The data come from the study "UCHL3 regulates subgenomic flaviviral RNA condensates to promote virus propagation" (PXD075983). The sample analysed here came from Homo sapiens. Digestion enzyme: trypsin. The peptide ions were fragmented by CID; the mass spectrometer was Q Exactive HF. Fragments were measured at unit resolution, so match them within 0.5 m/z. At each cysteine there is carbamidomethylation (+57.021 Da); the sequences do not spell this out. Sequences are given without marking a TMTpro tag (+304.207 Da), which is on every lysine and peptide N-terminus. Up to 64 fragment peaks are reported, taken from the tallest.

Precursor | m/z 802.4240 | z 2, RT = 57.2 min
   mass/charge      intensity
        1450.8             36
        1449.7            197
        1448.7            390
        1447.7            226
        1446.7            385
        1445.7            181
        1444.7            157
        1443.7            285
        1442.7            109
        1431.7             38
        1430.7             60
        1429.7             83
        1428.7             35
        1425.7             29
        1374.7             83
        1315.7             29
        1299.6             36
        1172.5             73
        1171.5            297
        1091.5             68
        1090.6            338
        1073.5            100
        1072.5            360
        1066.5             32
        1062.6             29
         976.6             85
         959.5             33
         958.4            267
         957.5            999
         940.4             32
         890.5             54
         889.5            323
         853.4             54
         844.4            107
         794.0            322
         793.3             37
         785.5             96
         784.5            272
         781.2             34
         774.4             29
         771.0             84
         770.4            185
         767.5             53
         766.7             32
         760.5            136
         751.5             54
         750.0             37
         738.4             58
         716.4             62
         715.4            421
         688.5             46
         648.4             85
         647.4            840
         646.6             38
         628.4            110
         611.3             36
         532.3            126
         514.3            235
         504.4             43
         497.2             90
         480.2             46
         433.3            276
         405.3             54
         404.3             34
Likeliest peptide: QVDLESNPQNR
Reliability: confident, 99%
Alternative assignments: none close
Modified residues: only the fixed ones
Formula: C60[13C]7H111N19[15N]2O24
Monoisotopic mass: 1602.8286 Da
Share of listed intensity explained: 60%
Backbone bonds with an ion: 9 of 10
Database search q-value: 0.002
Taxon: Homo sapiens
Observed mass: 1602.833 Da
Residues the ladder does not order: P8-Q9
Annotated peaks: 405.3: a1 | 433.3: b1 | 497.2: y4-NH3 | 504.4: a2 | 514.3: y4 | 532.3: b2 | 611.3: y5-NH3 | 628.4: y5 | 647.4: b3 | 648.4: b3 isotope | 715.4: y6 | 716.4: y6 isotope | 760.5: b4 | 844.4: y7 | 889.5: b5 | 890.5: b5 isotope | 940.4: y8-NH3 | 957.5: y8 | 958.4: y8 isotope | 976.6: b6 | 1062.6: a7 | 1072.5: y9 | 1090.6: b7 | 1091.5: b7 isotope | 1171.5: y10 | 1172.5: y10 isotope | 1315.7: b9 | 1429.7: b10 | 1430.7: b10 isotope